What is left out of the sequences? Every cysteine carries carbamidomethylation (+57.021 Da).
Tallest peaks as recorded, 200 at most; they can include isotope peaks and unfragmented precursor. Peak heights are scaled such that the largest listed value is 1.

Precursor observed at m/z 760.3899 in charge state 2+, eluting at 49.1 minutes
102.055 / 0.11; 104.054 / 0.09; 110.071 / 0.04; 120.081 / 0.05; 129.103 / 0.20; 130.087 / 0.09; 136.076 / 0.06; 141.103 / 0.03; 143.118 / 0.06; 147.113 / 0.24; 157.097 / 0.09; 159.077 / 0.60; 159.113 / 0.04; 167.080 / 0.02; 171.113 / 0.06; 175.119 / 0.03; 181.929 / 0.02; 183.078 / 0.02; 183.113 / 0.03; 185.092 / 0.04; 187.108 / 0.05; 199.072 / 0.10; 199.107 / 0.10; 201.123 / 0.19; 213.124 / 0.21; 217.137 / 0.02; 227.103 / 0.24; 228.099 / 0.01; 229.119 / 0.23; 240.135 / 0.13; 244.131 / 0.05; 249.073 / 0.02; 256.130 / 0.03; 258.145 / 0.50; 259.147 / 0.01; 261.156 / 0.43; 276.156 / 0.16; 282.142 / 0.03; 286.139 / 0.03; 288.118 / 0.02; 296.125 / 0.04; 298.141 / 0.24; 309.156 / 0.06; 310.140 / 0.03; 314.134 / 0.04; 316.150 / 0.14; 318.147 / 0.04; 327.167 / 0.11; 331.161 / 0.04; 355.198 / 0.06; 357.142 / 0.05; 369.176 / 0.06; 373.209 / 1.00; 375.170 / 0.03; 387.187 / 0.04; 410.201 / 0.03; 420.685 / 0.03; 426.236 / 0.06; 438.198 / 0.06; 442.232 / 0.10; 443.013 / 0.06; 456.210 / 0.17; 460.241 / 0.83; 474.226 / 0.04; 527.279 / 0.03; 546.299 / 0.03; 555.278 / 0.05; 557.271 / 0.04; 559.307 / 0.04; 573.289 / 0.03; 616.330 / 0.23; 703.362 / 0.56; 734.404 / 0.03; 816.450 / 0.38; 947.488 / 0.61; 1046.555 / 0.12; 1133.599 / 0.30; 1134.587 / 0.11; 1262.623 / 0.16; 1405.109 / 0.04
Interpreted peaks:
y1+ +K 147.113
y2+ +E 276.156
y3+ +P 373.209
y4+ +S 460.241
y5+ +V 559.307
y6+ +G 616.330
y7+ +S 703.362
y8+ +L 816.450
y9+ +M 947.488
y10+ +V 1046.555
y11+ +S 1133.599
y12+ +E 1262.623
b2+ +SA 159.077
b3+ +V 258.145
b4+ +E 387.187
b5+ +S 474.226
b6+ +V 573.289
y1-H2O+ 129.103
y1-NH3+ 130.087
y3-H2O+ 355.198
y4-H2O+ 442.232
b3-H2O+ 240.135
b4-H2O+ 369.176
b5-H2O+ 456.210
b6-H2O+ 555.278
AV-CO internal 143.118
GV internal 157.097
SV-CO internal 159.113
AV internal 171.113
LS-H2O internal 183.113
SP internal 185.092
SV internal 187.108
PE-CO internal 199.107
LS internal 201.123
PE internal 227.103
VE internal 229.119
SGV internal 244.131
SPE-H2O internal 296.125
VES-H2O internal 298.141
SPE internal 314.134
VES internal 316.150
SVM internal 318.147
SGVS internal 331.161
E immonium 102.055
M immonium 104.054
b3+ iso1 259.147
Putative IDs:
1. SAVESVMLSGVSPEK: 99%
Mods: none; Monoisotopic mass: 1518.7600 Da; Precursor error: +3.5 ppm

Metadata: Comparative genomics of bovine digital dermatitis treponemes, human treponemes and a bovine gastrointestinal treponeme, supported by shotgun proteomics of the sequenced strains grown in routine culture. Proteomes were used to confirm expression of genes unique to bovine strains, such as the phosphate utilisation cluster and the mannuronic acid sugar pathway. Sample details: material: cell pellet. The digesting enzyme was trypsin. Data were collected on Q Exactive.